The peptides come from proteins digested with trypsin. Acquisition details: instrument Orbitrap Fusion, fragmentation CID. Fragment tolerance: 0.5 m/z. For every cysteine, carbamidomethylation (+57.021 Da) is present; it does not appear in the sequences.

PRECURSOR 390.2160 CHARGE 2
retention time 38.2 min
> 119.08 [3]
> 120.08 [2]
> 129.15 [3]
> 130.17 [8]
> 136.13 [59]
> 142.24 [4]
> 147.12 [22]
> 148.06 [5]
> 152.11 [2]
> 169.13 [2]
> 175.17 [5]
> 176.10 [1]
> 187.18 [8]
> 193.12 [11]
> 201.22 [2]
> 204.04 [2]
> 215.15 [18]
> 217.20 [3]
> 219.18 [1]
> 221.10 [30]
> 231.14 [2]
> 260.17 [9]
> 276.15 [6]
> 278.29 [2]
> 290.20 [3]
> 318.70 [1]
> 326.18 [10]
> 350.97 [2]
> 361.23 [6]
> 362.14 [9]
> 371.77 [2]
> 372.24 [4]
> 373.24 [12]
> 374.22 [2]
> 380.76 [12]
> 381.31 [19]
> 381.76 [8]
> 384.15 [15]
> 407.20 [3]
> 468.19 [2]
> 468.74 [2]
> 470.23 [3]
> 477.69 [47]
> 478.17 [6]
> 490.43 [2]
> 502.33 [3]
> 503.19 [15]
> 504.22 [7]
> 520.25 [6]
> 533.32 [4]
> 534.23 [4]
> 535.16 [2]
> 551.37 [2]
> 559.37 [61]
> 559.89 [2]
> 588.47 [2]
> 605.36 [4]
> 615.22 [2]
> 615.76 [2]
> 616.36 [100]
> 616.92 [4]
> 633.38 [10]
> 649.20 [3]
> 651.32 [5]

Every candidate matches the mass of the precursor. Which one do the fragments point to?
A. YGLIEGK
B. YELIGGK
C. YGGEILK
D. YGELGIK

Chosen: C (YGGEILK). Matched b and y ions: 6 for A, 6 for B, 11 for C and 7 for D.

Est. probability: 0.99
Peak identities: y1 +K (147.12), y2 +L (260.17), y3 +I (373.24), y5 +GE (559.37), y6 +G (616.36), b2 +YG (221.10), b4 +GE (407.20), b5 +I (520.25), b6 +L (633.38), y1-H2O (129.15), y1-NH3 (130.17), a2 (193.12), a6 (605.36), prec-H2O 2+ (381.31), y3 isotope (374.22)